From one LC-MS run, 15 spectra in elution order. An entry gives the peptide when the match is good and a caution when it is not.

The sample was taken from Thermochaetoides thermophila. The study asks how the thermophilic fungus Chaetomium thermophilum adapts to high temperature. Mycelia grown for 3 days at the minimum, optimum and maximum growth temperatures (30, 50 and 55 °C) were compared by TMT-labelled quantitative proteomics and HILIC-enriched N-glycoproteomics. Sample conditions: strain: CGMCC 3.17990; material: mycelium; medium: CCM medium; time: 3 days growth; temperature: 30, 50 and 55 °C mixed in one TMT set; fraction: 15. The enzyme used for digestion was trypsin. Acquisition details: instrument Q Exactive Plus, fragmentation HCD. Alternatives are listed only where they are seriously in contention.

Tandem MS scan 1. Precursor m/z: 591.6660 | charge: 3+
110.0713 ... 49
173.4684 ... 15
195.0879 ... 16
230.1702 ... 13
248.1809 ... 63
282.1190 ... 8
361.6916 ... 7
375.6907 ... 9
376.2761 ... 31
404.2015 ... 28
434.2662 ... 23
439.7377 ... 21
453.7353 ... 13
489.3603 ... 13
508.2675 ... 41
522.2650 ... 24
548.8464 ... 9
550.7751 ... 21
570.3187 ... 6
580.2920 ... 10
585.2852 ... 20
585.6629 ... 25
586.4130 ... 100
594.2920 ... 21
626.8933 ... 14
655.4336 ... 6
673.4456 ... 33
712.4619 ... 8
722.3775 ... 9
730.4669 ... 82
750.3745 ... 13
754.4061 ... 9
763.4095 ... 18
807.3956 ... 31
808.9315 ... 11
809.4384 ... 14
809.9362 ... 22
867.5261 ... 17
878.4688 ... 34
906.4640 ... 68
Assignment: (tmt)-Q(-nh3)QGSHGVHGSPLK(tmt)
Confidence: very low, 35%
Not ruled out: (tmt)-QQ(-nh3)GSHGVHGSPLK(tmt) (very low, 35%)
The peaks do not settle the modification site.
Neutral mass: 1771.976 Da
Fragment ions for the leading candidate: 110.07 is imm H; 195.09 is internal HG; 230.17 is tag ion; 282.12 is internal GSH; 375.69 is b5^2+; 376.28 is y1; 404.20 is b6^2+; 434.27 is y6^2+; 453.74 is b7^2+; 489.36 is y2; 508.27 is b3-18; 522.27 is b8^2+; 550.78 is b9^2+; 585.29 is b10-18^2+; 585.66 is precursor-18^3+; 586.41 is y3; 594.29 is b10^2+; 655.43 is y4-18; 673.45 is y4; 712.46 is y5-18; 722.38 is a5; 730.47 is y5; 750.37 is b5; 807.40 is b6; 867.53 is y6; 878.47 is a7; 906.46 is b7

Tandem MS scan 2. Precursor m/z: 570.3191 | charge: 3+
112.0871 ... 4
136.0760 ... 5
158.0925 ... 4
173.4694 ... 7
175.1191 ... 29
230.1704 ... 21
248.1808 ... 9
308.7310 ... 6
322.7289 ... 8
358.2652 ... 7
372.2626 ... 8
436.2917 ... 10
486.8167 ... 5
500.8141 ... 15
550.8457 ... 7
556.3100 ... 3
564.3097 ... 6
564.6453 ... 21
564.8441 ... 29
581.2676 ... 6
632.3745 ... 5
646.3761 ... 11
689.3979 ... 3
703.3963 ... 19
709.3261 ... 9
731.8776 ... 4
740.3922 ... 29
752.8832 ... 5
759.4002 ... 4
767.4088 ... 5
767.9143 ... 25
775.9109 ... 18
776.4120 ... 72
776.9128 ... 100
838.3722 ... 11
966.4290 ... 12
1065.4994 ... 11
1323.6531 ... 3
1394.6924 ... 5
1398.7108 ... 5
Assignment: not identified
Neutral mass: 1707.935 Da

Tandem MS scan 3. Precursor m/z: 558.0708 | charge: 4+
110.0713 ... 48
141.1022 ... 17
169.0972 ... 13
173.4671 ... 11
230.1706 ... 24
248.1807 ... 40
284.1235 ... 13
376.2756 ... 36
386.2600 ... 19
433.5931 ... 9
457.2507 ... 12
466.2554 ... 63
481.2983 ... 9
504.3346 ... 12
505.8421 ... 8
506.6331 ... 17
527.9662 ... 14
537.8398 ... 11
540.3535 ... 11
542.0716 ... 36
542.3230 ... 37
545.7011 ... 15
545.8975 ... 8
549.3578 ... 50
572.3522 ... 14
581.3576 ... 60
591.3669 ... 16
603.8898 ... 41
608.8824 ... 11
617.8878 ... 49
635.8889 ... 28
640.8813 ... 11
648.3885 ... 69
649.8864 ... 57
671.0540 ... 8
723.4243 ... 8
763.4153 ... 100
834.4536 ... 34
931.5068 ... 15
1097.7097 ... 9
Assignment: (tmt)-M(ox)K(tmt)LNISHPAN(deam)GSQK(tmt)
Confidence: very high, 99%
Modified residues: a TMT 6/10/11-plex tag on the N-terminus, oxidation on M1, a TMT 6/10/11-plex tag on K2, deamidation on N10 and a TMT 6/10/11-plex tag on K14
Matched intensity: 70%
Cleavages seen: 10 of 13
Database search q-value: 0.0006
Neutral mass: 2228.254 Da
Residues the ladder does not order: M1-N4
Fragment ions: 110.07 is imm H; 141.10 is internal PA-28; 169.10 is internal PA; 230.17 is tag ion; 284.12 is internal PAN(deam); 376.28 is y1; 433.59 is b7^3+; 457.25 is y7-18^2+; 466.26 is y7^2+; 481.30 is b4^2+; 504.33 is y2; 527.97 is b10^3+; 537.84 is b5^2+; 542.07 is precursor-64^4+; 542.32 is precursor-64^4+ M+1; 572.35 is b6-18^2+; 581.36 is b6^2+; 591.37 is y3; 640.88 is b7-18^2+; 648.39 is y4; 649.89 is b7^2+; 763.42 is y5; 834.45 is y6; 931.51 is y7; 1097.71 is b6-64

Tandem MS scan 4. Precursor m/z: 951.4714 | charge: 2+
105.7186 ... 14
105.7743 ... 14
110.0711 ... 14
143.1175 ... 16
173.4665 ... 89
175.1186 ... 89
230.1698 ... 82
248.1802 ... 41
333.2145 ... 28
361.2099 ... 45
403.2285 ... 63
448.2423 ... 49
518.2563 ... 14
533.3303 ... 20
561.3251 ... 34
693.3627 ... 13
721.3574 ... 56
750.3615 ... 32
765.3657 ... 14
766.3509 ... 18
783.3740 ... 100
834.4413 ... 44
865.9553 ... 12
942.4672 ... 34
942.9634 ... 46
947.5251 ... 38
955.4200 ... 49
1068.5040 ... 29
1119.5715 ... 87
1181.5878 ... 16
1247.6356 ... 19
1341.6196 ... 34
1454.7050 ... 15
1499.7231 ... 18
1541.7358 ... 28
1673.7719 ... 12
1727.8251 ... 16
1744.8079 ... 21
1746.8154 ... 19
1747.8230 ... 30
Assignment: (tmt)-MSIC(cam)ILGDQHDIDR
Confidence: very high, 99%
Modified residues: a TMT 6/10/11-plex tag on the N-terminus and carbamidomethylation on C4
Matched intensity: 81%
Cleavages seen: 11 of 13
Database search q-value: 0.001
Neutral mass: 1900.928 Da
Residues the ladder does not order: G7-D8, I12-D13
Fragment ions: 110.07 is imm H; 175.12 is y1; 230.17 is tag ion; 333.21 is a1; 361.21 is b1; 403.23 is y3; 448.24 is b2; 518.26 is y4; 533.33 is a3; 561.33 is b3; 693.36 is a4; 721.36 is b4; 750.36 is b11^2+; 765.37 is y6-18; 766.35 is y6-17; 783.37 is y6; 834.44 is b5; 942.47 is precursor-18^2+; 942.96 is precursor-17^2+; 947.53 is b6; 955.42 is y8; 1068.50 is y9; 1119.57 is b8; 1181.59 is y10; 1247.64 is b9; 1341.62 is y11; 1454.71 is y12; 1499.72 is b11; 1541.74 is y13; 1727.83 is b13

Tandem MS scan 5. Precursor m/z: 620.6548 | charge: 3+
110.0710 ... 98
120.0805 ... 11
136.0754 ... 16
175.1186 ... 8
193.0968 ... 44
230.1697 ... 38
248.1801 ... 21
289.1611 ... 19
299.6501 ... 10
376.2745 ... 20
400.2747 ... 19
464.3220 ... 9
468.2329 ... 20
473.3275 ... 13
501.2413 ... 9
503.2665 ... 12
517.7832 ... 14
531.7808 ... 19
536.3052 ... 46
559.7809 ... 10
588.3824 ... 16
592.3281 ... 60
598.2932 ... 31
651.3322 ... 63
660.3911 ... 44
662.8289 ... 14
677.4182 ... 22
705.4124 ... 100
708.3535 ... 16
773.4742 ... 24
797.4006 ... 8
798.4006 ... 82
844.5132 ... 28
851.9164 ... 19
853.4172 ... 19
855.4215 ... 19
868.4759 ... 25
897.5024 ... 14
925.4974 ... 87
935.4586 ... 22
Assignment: no reliable match
Neutral mass: 1858.943 Da

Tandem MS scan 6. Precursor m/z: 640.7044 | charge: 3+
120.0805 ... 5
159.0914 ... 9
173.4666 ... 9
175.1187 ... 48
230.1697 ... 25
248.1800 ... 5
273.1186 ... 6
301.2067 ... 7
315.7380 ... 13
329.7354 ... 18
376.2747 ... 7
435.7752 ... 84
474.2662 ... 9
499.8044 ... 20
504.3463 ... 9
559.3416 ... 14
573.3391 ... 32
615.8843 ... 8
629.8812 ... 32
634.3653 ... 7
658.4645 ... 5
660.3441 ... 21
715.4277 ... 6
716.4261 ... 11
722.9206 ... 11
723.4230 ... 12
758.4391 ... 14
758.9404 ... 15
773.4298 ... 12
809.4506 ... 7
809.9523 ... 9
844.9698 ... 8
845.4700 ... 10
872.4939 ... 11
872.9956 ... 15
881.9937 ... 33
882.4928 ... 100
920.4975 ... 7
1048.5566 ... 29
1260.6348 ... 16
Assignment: (tmt)-AK(tmt)PDQFIWALDR via the M+2 peak
Confidence: very high, 99%
Modified residues: a TMT 6/10/11-plex tag on the N-terminus and a TMT 6/10/11-plex tag on K2
Matched intensity: 67%
Cleavages seen: 9 of 11
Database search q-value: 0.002
Neutral mass: 1919.091 Da (M+2 peak)
Residues the ladder does not order: P3-D4, L10-D11
Fragment ions: 120.08 is imm F; 159.09 is imm W; 175.12 is y1; 230.17 is tag ion; 273.12 is y2-17; 301.21 is b1; 329.74 is b2^2+; 435.78 is b4^2+; 474.27 is y4; 499.80 is b5^2+; 573.34 is b6^2+; 629.88 is b7^2+; 634.37 is precursor-17^3+; 658.46 is b2; 660.34 is y5; 722.92 is b8^2+; 723.42 is b8^2+ M+1; 758.44 is b9^2+; 758.94 is b9^2+ M+1; 773.43 is y6; 809.45 is y11^2+; 809.95 is y11^2+ M+1; 872.49 is b11^2+; 873.00 is b11^2+ M+1; 920.50 is y7; 1048.56 is y8; 1260.63 is y10

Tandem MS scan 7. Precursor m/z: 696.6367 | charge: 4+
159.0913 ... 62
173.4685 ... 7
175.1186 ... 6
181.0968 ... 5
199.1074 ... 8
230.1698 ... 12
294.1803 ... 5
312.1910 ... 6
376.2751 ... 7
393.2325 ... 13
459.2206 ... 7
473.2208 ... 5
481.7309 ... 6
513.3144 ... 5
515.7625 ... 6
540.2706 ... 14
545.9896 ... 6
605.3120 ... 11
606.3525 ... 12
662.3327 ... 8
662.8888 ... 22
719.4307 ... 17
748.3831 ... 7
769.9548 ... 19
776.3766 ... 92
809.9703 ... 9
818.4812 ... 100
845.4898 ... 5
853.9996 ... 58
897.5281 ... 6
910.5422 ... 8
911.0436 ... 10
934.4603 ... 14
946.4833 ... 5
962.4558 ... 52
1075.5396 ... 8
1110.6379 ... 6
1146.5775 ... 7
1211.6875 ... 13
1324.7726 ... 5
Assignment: (tmt)-YPDGNWIAPTIITNVK(tmt)PHMR via the M+2 peak
Confidence: very high, 99%
Modified residues: a TMT 6/10/11-plex tag on the N-terminus and a TMT 6/10/11-plex tag on K16
Matched intensity: 93%
Cleavages seen: 15 of 19
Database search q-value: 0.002
Neutral mass: 2782.518 Da (M+2 peak)
Residues the ladder does not order: P2-D3, N14-V15, P17-M19
Fragment ions: 159.09 is imm W; 175.12 is y1; 181.10 is internal PT-18; 199.11 is internal PT; 230.17 is tag ion; 294.18 is internal PTI-18; 312.19 is internal PTI; 393.23 is b1; 540.27 is y4; 545.99 is y12^3+; 605.31 is b3; 606.35 is y8^2+; 662.33 is b4; 662.89 is y9^2+; 719.43 is y10^2+; 748.38 is a5; 769.95 is y11^2+; 776.38 is b5; 809.97 is y12-17^2+; 818.48 is y12^2+; 845.49 is y13-17^2+; 854.00 is y13^2+; 897.53 is y5; 910.54 is y14^2+; 911.04 is y14^2+ M+1; 934.46 is a6; 962.46 is b6; 1075.54 is b7; 1110.64 is y7; 1146.58 is b8; 1211.69 is y8; 1324.77 is y9

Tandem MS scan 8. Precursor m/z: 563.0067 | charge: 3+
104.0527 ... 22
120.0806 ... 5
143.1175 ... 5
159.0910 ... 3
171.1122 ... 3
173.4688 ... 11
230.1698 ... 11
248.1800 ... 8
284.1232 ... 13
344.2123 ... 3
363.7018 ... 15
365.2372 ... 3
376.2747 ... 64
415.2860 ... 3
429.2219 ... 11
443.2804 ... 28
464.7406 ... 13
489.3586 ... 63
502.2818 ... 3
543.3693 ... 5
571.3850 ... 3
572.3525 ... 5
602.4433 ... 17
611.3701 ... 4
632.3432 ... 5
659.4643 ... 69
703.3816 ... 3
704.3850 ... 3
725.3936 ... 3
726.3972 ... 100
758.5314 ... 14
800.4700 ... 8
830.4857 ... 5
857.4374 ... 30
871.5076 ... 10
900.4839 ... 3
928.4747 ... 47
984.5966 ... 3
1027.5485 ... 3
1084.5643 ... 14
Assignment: (tmt)-NVPADMAVGLLK(tmt) via the M+1 peak
Confidence: very high, 99%
Modified residues: a TMT 6/10/11-plex tag on the N-terminus and a TMT 6/10/11-plex tag on K12
Matched intensity: 81%
Cleavages seen: 10 of 11
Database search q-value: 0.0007
Neutral mass: 1685.998 Da (M+1 peak)
Residues the ladder does not order: P3-A4
Fragment ions: 104.05 is imm M; 143.12 is internal AV-28; 171.11 is internal AV; 230.17 is tag ion; 284.12 is internal PAD; 344.21 is b1; 376.27 is y1; 415.29 is y6^2+; 443.28 is b2; 489.36 is y2; 602.44 is y3; 611.37 is b4; 659.46 is y4; 726.40 is b5; 758.53 is y5; 857.44 is b6; 900.48 is a7; 928.47 is b7; 1027.55 is b8; 1084.56 is b9

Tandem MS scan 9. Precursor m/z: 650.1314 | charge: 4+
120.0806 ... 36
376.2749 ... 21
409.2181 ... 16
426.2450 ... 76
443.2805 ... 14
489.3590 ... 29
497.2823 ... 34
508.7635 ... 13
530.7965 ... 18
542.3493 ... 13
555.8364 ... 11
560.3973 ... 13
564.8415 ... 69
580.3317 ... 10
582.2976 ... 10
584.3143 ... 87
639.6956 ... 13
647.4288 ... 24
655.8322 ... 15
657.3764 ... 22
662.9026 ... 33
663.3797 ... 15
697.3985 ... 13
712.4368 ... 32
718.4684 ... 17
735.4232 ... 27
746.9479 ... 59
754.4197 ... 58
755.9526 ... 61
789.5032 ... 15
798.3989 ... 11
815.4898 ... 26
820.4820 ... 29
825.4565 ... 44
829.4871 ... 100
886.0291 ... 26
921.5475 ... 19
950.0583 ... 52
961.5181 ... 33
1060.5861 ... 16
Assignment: (tmt)-NVVN(deam)GGK(tmt)PVVSFIAGISAPPGR via the M+2 peak
Confidence: high, 90%
Modified residues: a TMT 6/10/11-plex tag on the N-terminus, deamidation on N4 and a TMT 6/10/11-plex tag on K7
Matched intensity: 74%
Cleavages seen: 14 of 21
Neutral mass: 2596.496 Da (M+2 peak)
Residues the ladder does not order: N1-V2, G5-K7, P8-V9, P19-R22
Fragment ions: 120.08 is imm F; 409.22 is y4-17; 426.25 is y4; 443.28 is b2; 497.28 is y5; 542.35 is b3; 555.84 is b7-18^2+; 564.84 is b7^2+; 584.31 is y6; 657.38 is b4; 662.90 is b9^2+; 697.40 is y7; 712.44 is b10^2+; 746.95 is b11-18^2+; 754.42 is y8; 755.95 is b11^2+; 820.48 is b12-18^2+; 825.46 is y9; 829.49 is b12^2+; 886.03 is b13^2+; 921.55 is b14^2+; 950.06 is b15^2+

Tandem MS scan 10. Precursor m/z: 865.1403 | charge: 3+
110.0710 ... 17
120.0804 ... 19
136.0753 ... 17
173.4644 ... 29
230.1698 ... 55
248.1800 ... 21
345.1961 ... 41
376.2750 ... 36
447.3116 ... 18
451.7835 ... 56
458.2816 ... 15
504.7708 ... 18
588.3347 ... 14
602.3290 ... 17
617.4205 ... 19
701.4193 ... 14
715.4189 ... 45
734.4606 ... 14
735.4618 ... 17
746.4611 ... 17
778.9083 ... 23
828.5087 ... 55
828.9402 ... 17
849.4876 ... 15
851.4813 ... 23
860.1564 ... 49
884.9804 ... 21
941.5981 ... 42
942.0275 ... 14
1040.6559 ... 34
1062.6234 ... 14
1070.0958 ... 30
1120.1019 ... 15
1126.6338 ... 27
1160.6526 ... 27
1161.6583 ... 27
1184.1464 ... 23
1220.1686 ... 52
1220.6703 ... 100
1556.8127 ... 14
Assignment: (tmt)-GLILETFGMGNAPGGVDGSLTK(tmt) via the M+1 peak
Confidence: low, 55%
Not ruled out: (tmt)-QSYRQSYQFK(tmt)SVQEK(tmt) (very low, 5%)
The fragments do not clearly separate these candidates.
Neutral mass: 2592.399 Da (M+1 peak)
Fragment ions for the leading candidate: 120.08 is imm F; 230.17 is tag ion; 376.28 is y1; 734.46 is y5; 735.46 is y5 M+1; 849.49 is y6

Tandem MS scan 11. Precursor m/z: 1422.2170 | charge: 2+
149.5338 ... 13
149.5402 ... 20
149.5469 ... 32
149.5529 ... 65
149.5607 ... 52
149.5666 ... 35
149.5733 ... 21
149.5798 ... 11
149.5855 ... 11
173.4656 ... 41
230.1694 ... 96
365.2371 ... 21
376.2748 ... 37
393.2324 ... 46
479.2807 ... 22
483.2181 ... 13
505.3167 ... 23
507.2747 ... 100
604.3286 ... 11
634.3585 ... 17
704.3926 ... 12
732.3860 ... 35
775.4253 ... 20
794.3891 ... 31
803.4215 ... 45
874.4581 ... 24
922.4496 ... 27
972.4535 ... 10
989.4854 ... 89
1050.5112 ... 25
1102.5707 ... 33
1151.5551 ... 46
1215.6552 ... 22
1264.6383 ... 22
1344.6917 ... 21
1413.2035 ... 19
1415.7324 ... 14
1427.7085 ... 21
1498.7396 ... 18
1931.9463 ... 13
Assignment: (tmt)-YNPQAADILEAYLTQQC(cam)EEK(tmt) via the M+1 peak
Confidence: very high, 99%
Modified residues: a TMT 6/10/11-plex tag on the N-terminus, carbamidomethylation on C17 and a TMT 6/10/11-plex tag on K20
Matched intensity: 74%
Cleavages seen: 19 of 19
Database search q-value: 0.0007
Neutral mass: 2842.419 Da (M+1 peak)
Residues the ladder does not order: none
Fragment ions: 230.17 is tag ion; 365.24 is a1; 376.27 is y1; 393.23 is b1; 479.28 is a2; 483.22 is internal PQAAD; 505.32 is y2; 507.27 is b2; 604.33 is b3; 634.36 is y3; 704.39 is a4; 732.39 is b4; 775.43 is a5; 794.39 is y4; 803.42 is b5; 874.46 is b6; 922.45 is y5; 972.45 is b7-17; 989.49 is b7; 1050.51 is y6; 1102.57 is b8; 1151.56 is y7; 1215.66 is b9; 1264.64 is y8; 1344.69 is b10; 1413.20 is precursor-17^2+; 1415.73 is b11; 1427.71 is y9; 1498.74 is y10

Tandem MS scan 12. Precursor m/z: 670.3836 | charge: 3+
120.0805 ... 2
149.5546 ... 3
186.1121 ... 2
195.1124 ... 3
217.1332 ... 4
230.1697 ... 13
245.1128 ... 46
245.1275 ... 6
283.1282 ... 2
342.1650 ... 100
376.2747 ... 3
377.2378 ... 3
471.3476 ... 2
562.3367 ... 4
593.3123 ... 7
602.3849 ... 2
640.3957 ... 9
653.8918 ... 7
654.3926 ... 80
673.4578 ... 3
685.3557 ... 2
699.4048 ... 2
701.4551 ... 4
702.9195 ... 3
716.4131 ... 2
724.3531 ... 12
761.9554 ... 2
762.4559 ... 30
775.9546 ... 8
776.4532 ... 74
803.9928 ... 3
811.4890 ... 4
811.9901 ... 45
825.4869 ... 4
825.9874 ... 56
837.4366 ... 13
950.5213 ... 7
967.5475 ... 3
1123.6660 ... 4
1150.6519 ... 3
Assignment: no peptide assigned
Neutral mass: 2008.129 Da

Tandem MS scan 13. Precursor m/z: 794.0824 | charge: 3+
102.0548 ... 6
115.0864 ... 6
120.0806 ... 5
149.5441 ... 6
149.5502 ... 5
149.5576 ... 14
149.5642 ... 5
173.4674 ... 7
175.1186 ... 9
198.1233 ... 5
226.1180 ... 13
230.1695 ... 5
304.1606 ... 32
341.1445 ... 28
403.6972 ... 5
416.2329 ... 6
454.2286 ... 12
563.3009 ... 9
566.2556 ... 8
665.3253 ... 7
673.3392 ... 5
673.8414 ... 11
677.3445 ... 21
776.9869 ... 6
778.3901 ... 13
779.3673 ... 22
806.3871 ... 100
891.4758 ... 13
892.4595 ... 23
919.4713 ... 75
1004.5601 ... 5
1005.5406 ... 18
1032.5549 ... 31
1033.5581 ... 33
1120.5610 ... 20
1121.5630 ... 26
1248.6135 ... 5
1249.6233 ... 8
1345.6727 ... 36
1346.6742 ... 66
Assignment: (tmt)-EGFNELIPQDLINVFDER via the M+3 peak
Confidence: very high, 99%
Modified residues: a TMT 6/10/11-plex tag on the N-terminus
Matched intensity: 93%
Cleavages seen: 15 of 17
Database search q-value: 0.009
Neutral mass: 2379.225 Da (M+3 peak)
Residues the ladder does not order: E1-G2, F15-D16
Fragment ions: 102.05 is imm E; 120.08 is imm F; 175.12 is y1; 198.12 is internal PQ-28; 226.12 is internal PQ; 230.17 is tag ion; 304.16 is y2; 341.14 is internal PQD; 416.23 is b2; 454.23 is internal IPQD; 563.30 is b3; 566.26 is y4; 665.33 is y5; 673.34 is y11^2+; 673.84 is y11^2+ M+1; 677.34 is b4; 778.39 is a5; 779.37 is y6; 806.39 is b5; 891.48 is a6; 892.46 is y7; 919.47 is b6; 1004.56 is a7; 1005.54 is y8; 1032.55 is b7; 1033.56 is b7 M+1; 1120.56 is y9; 1121.56 is y9 M+1; 1248.61 is y10; 1249.62 is y10 M+1; 1345.67 is y11; 1346.67 is y11 M+1

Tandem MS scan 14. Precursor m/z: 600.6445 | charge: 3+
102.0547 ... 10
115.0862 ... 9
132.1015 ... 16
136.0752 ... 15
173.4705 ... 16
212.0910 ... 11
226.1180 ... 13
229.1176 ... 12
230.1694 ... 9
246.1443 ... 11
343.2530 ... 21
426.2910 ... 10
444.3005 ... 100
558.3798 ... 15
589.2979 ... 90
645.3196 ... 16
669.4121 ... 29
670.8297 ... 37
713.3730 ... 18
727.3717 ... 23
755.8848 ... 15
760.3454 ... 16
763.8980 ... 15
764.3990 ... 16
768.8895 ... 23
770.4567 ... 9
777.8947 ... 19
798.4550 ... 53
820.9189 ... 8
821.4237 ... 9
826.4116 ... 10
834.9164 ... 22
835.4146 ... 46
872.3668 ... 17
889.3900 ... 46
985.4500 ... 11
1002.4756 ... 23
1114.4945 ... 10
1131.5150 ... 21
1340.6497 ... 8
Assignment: (tmt)-LTPQEIEDYLTNL, carrying a sodium ion in place of a proton (+21.982 Da) at an undetermined site
Confidence: high, 90%
Neutral mass: 1798.912 Da
Fragment ions: 102.05 is imm E; 132.10 is y1; 136.08 is imm Y; 226.12 is internal PQ; 229.12 is y2-17; 230.17 is tag ion; 246.14 is y2; 343.25 is b1; 426.29 is b2-18; 444.30 is b2; 669.41 is b4; 760.35 is y6; 770.46 is a5; 798.46 is b5; 872.37 is y7-17; 889.39 is y7; 985.45 is y8-17; 1002.48 is y8; 1114.49 is y9-17; 1131.52 is y9; 1340.65 is b9

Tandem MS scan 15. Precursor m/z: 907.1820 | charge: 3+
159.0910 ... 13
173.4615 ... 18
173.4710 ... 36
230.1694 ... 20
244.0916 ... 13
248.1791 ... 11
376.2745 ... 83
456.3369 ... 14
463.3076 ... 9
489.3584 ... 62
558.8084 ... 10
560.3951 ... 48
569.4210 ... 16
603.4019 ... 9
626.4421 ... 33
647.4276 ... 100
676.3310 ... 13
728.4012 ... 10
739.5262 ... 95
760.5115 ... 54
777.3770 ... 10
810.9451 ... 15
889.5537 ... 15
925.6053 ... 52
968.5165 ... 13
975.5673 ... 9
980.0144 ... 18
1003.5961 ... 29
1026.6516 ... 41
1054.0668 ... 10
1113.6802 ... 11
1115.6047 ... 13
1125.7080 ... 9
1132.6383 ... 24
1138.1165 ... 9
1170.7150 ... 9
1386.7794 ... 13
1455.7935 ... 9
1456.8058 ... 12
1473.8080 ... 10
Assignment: (tmt)-LLLGIWTSGTDSIENELSALK(tmt) via the M+1 peak
Confidence: very high, 99%
Modified residues: a TMT 6/10/11-plex tag on the N-terminus and a TMT 6/10/11-plex tag on K21
Matched intensity: 79%
Cleavages seen: 18 of 20
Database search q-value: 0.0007
Neutral mass: 2718.524 Da (M+1 peak)
Residues the ladder does not order: L1-L2, T10-D11
Fragment ions: 159.09 is imm W; 230.17 is tag ion; 244.09 is internal EN; 376.27 is y1; 456.34 is b2; 489.36 is y2; 560.40 is y3; 569.42 is b3; 626.44 is b4; 647.43 is y4; 739.53 is b5; 760.51 is y5; 889.55 is y6; 925.61 is b6; 1003.60 is y7; 1026.65 is b7; 1113.68 is b8; 1115.60 is y8-17; 1132.64 is y8; 1170.72 is b9; 1386.78 is b11; 1455.79 is b12-18; 1456.81 is b12-18 M+1; 1473.81 is b12